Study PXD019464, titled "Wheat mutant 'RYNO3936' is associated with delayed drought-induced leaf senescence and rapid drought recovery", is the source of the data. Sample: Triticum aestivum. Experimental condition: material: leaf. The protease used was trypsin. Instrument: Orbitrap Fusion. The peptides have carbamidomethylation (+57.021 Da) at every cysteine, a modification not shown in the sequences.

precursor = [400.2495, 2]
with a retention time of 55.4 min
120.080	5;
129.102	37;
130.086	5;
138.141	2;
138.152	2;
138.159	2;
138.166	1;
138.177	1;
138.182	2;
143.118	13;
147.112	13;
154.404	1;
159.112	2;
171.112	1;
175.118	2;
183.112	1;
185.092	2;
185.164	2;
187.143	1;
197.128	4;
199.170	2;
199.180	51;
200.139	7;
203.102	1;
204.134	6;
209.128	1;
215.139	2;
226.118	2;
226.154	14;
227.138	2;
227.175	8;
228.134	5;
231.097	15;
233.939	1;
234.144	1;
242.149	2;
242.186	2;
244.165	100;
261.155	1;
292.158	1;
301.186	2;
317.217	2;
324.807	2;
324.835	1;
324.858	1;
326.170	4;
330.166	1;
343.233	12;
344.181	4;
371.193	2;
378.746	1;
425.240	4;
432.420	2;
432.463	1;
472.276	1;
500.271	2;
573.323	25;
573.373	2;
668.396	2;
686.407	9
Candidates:
1) LLTEVPK (99%)
Formula: C37H66N8O11
Share of listed intensity explained: 77%
Neutral mass: 798.484 Da
Fragment annotation: 129.102 y1-H2O | 130.086 y1-NH3 | 147.112 y1 | 187.143 int LT-CO | 197.128 int VP | 199.180 a2 | 203.102 int TE-CO | 215.139 int LT | 226.154 y2-H2O | 227.138 y2-NH3 | 227.175 b2 | 231.097 int TE | 244.165 y2 | 326.170 int EVP | 330.166 int TEV | 343.233 y3 | 344.181 int LTE | 472.276 y4 | 573.323 y5 | 668.396 y6-H2O | 686.407 y6